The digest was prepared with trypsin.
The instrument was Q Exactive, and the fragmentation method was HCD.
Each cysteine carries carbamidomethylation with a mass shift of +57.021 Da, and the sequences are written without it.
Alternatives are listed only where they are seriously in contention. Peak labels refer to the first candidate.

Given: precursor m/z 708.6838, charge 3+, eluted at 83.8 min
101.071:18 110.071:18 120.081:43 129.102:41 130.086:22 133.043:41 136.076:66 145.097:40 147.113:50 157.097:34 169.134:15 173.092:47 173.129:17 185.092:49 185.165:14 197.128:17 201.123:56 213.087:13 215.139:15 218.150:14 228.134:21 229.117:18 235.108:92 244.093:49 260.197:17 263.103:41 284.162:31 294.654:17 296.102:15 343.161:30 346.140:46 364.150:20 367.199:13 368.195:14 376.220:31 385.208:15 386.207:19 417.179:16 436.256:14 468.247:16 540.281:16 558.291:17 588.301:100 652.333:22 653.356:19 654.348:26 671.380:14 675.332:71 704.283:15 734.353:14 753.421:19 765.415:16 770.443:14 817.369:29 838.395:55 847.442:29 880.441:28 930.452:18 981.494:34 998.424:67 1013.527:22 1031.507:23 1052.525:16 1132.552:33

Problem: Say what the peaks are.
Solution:
- 147.113: y1 +K
- 376.220: y3 +TQ
- 588.301: y5 +PD
- 294.654: y5++
- 675.332: y6 +S
- 838.395: y7 +Y
- 998.424: y8 +C
- 173.092: b2 +TA
- 558.291: b6
- 671.380: b7 +L
- 770.443: b8 +V
- 1013.527: b10 +QD
- 129.102: y1-H2O
- 130.086: y1-NH3
- 540.281: b6-H2O
- 654.348: b7-NH3
- 753.421: b8-NH3
- 145.097: a2
- 343.161: internal VQD
- 386.207: internal IGNT
- 101.071: immonium Q
- 133.043: immonium C(cam)
- 136.076: immonium Y

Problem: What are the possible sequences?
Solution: TAIGNTLVQDICYSPDTQK (99%)
Probable co-eluting peptide: SPVTTLLECMHK/2 at m/z 708.36, with b2 185.092, b3 284.162, b4 385.208, y5 704.283, y6 817.369, y7 930.452, y8 1031.507, y9 1132.552